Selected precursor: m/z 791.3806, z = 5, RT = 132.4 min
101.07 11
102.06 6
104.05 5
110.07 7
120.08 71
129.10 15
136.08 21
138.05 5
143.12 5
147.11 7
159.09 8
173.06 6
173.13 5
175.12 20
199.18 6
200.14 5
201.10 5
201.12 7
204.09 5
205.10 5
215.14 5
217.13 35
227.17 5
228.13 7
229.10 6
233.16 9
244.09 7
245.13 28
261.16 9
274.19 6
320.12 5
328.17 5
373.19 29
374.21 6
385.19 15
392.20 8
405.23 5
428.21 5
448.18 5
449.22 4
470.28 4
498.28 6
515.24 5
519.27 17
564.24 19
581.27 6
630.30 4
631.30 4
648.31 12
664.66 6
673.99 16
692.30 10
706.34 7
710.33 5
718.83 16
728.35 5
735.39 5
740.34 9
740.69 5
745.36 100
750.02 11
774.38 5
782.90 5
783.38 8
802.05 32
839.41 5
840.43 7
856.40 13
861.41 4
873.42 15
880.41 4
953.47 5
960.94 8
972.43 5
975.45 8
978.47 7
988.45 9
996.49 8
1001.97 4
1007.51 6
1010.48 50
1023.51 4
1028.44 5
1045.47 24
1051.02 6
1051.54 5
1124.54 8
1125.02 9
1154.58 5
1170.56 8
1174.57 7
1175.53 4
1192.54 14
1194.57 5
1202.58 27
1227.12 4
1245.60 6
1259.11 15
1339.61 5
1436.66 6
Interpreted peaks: 101.07 Q immonium, 102.06 E immonium, 104.05 M immonium, 110.07 H immonium, 120.08 F immonium, 173.06 int. GD, 173.13 int. VT-28, 175.12 y1, 201.12 int. VT, 205.10 int. FG, 217.13 int. PF-28, 233.16 a2, 244.09 int. DQ, 245.13 int. PF, 261.16 b2, 274.19 y2, 320.12 int. FGD, 328.17 int. VPM, 373.19 y6(2+), 385.19 int. GVPM, 392.20 int. PFF, 405.23 y3, 428.21 y7-18(2+), 448.18 int. FGDQ, 449.22 int. PFFG, 519.27 y4, 564.24 int. PFFGD, 630.30 y5-18, 648.31 y5, 673.99 b19(3+), 706.34 b20(3+), 710.33 b13(2+), 718.83 y12(2+), 745.36 y6, 750.02 b21(3+), 802.05 b23(3+), 856.40 y7-17, 873.42 y7, 960.94 b18(2+), 988.45 y8, 1001.97 b19-17(2+), 1010.48 b19(2+), 1028.44 y9-17, 1045.47 y9, 1192.54 y10, 1202.58 b23(2+), 1259.11 b24(2+), 1339.61 y11, 1436.66 y12
Proposed peptide: LFVTHGGMNSVM(ox)EAVHHGVPMVGIPFFGDQPENMVR
Certainty: 50%
Not ruled out: LFVTHGGM(ox)NSVMEAVHHGVPMVGIPFFGDQPENMVR (45%)
Too few site-determining ions to place the modification firmly.

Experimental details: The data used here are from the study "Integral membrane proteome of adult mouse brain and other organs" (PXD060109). Sample source (organism): Mus musculus. Digestion enzyme: trypsin.